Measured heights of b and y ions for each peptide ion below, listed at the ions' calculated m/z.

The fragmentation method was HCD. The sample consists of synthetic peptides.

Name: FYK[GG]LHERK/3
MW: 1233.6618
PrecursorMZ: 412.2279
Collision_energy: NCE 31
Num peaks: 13
147.113 5 y1
285.161 14 y4(2+)
303.214 22 y2
311.139 5 b2
341.703 11 y5(2+)
432.257 36 y3
462.772 53 y6(2+)
544.304 69 y7(2+)
553.277 4 b3
569.315 82 y4
666.361 3 b4
682.399 100 y5
924.537 3 y6

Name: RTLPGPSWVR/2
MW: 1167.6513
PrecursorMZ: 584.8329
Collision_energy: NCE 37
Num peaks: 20
175.119 100 y1
258.156 10 b2
274.187 6 y2
311.687 2 b6(2+)
322.679 2 y5(2+)
371.240 20 b3
399.716 18 y7(2+)
456.259 3 y8(2+)
460.267 4 y3
525.314 22 b5
547.299 3 y4
622.367 2 b6
644.352 11 y5
701.373 20 y6
709.399 46 b7
798.426 98 y7
895.478 35 b8
911.510 33 y8
994.547 22 b9
1012.557 50 y9

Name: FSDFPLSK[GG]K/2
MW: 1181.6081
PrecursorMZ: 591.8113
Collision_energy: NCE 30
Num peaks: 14
147.113 3 y1
235.108 20 b2
343.713 12 y5(2+)
350.135 46 b3
389.251 5 y2
417.248 4 y6(2+)
476.283 16 y3
497.203 2 b4
518.277 1 y8(2+)
589.367 9 y4
686.420 100 y5
833.488 18 y6
948.515 21 y7
1035.547 16 y8

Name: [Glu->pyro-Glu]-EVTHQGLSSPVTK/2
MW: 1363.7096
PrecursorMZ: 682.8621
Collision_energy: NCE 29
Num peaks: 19
147.113 36 y1
248.160 85 y2
444.282 52 y4
449.214 55 b4
527.288 66 y10(2+)
531.314 16 y5
577.273 71 b5
577.812 35 y11(2+)
609.809 9 b12(2+)
618.346 32 y6
634.294 26 b6
731.430 12 y7
747.378 36 b7
788.451 100 y8
834.410 16 b8
916.510 56 y9
921.442 39 b9
1117.564 51 b11
1218.611 11 b12

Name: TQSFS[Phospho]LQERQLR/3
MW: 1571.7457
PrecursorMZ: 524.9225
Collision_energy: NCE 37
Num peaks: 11
175.119 100 y1
230.114 77 b2
286.685 32 y4(2+)
288.203 99 y2
317.146 7 b3
351.206 17 y5(2+)
415.236 36 y6(2+)
416.262 26 y3
471.778 45 y7(2+)
572.363 8 y4
672.327 9 y10(2+)

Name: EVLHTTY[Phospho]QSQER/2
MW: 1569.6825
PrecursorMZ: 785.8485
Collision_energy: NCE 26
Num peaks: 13
175.119 7 y1
229.118 11 b2
479.261 24 b4
519.252 6 y4
580.309 14 b5
615.251 100 y9(2+)
647.311 5 y5
671.793 62 y10(2+)
721.327 5 y11(2+)
890.340 15 y6
991.388 32 y7
1092.436 75 y8
1229.495 16 y9

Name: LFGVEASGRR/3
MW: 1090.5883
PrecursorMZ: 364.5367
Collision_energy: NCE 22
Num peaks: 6
261.160 4 b2
273.659 2 y5(2+)
338.180 3 y6(2+)
387.714 2 y7(2+)
416.225 100 y8(2+)
489.759 56 y9(2+)

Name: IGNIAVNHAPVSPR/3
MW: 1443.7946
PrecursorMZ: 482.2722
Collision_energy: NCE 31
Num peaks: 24
171.113 21 b2
175.119 2 y1
272.172 5 y2
278.166 5 y5(2+)
285.156 42 b3
359.204 8 y3
382.214 14 y7(2+)
398.240 3 b4
410.227 2 b8(2+)
439.236 16 y8(2+)
458.272 4 y4
488.770 12 y9(2+)
524.288 52 y10(2+)
555.325 100 y5
580.830 16 y11(2+)
626.362 36 y6
637.852 17 y12(2+)
666.363 69 y13(2+)
682.388 6 b7
763.421 20 y7
877.464 28 y8
976.532 11 y9
987.537 1 b10
1047.569 11 y10

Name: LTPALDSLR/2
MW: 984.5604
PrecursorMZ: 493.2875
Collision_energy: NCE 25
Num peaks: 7
215.139 8 b2
386.222 100 y7(2+)
436.745 3 y8(2+)
490.262 2 y4
603.346 5 y5
674.383 3 y6
771.436 22 y7

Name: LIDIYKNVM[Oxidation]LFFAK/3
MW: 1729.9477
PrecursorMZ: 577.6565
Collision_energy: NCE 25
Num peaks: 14
147.113 1 y1
218.150 2 y2
227.175 18 b2
342.202 7 b3
365.218 2 y3
512.287 1 y4
557.310 4 y9(2+)
625.371 2 y5
638.842 16 y10(2+)
695.384 9 y11(2+)
752.897 100 y12(2+)
772.406 2 y6
809.439 9 y13(2+)
985.518 3 y8